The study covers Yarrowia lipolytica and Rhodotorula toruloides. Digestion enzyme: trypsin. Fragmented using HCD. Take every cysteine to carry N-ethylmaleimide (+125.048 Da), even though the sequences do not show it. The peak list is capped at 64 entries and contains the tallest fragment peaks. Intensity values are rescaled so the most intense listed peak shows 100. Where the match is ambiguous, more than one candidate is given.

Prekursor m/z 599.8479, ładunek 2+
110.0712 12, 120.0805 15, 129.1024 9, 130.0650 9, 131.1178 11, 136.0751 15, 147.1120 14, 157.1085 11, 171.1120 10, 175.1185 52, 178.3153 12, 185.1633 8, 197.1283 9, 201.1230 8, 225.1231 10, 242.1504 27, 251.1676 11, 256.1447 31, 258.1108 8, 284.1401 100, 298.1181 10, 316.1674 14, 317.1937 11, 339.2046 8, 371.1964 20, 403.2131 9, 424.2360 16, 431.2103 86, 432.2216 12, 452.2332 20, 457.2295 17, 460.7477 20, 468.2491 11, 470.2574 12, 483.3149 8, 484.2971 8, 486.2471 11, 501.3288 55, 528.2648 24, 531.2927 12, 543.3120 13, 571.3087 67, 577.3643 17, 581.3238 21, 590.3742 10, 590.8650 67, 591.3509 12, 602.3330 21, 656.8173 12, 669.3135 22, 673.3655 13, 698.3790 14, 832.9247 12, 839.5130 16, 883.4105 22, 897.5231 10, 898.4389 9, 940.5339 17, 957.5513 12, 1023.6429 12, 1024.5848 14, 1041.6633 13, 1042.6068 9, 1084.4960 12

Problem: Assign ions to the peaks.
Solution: 157.11 y1-H2O | 175.12 y1 | 225.12 b2-NH3 | 242.15 b2 | 371.20 b3 | 457.23 internal EVLD | 470.26 b4 | 483.31 y4-H2O | 484.30 y4-NH3 | 501.33 y4 | 543.31 y9^2 | 591.35 p-NH3^2 | 698.38 b6 | 940.53 y8-NH3 | 957.55 y8 | 1024.58 b9

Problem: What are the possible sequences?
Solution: LQEVLDGLRR
Probability correct: 98%
Also possible: none in contention